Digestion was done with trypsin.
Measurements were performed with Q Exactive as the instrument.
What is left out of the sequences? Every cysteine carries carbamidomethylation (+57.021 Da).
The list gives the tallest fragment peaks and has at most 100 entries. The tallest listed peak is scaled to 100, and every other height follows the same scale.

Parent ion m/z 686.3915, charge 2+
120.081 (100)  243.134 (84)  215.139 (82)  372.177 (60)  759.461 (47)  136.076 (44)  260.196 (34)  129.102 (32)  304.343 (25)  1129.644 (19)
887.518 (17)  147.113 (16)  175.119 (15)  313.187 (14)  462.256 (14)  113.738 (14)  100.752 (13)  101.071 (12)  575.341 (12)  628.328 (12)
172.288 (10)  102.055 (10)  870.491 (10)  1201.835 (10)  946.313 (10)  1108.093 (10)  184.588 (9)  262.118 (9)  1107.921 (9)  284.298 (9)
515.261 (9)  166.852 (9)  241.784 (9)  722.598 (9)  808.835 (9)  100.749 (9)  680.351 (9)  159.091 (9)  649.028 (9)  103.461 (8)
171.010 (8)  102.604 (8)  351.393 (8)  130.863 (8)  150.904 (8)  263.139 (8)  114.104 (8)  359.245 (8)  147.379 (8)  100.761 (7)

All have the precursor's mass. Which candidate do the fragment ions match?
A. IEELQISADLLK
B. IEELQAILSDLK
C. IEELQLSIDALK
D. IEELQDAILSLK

B (IEELQAILSDLK). A count of matched b and y ions gives 7 for A, 9 for B, 7 for C and 7 for D.

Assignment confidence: 99%
What each peak is: 101.071 is Imm-Q, 102.055 is Imm-E, 129.102 is y1-H2O, 147.113 is y1, 215.139 is a2, 243.134 is b2, 260.196 is y2, 313.187 is LQA internal, 372.177 is b3, 462.256 is y4, 575.341 is y5, 759.461 is y7, 870.491 is y8-NH3, 887.518 is y8, 1129.644 is y10